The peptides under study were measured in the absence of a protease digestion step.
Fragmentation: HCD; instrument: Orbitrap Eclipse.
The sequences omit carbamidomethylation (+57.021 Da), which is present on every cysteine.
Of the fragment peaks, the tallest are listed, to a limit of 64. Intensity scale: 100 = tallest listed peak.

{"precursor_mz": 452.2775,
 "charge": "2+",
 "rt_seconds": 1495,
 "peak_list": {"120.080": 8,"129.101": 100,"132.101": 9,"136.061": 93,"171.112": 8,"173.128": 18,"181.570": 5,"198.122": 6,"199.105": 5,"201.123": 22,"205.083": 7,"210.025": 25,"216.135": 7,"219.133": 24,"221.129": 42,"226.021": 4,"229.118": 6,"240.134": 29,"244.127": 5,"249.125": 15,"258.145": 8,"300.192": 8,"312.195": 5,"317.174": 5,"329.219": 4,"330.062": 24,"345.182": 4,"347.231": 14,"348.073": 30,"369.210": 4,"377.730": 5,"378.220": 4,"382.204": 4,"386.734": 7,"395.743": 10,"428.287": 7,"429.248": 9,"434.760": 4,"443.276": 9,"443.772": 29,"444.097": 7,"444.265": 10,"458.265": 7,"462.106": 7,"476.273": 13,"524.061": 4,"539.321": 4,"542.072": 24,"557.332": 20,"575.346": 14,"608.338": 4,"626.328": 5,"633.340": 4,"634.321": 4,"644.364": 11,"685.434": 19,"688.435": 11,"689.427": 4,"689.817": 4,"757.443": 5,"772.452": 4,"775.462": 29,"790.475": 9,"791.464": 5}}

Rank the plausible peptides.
{"KSIVEKSI": "99%"}

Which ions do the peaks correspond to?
[(775.46, "y7"), (443.77, "prec-NH3^2"), (219.13, "y2"), (201.12, "y2-H2O"), (557.33, "b5"), (685.43, "b6"), (575.35, "y5"), (347.23, "y3"), (476.27, "y4"), (688.44, "y6"), (132.10, "y1"), (443.28, "prec-H2O^2"), (300.19, "internal SIV"), (216.14, "b2"), (386.73, "b7^2"), (458.27, "y4-H2O"), (428.29, "b4"), (198.12, "b2-H2O"), (199.11, "b2-NH3"), (377.73, "b7-H2O^2"), (312.20, "b3-NH3"), (757.44, "y7-H2O"), (378.22, "b7-NH3^2"), (329.22, "b3"), (772.45, "b7"), (539.32, "b5-H2O")]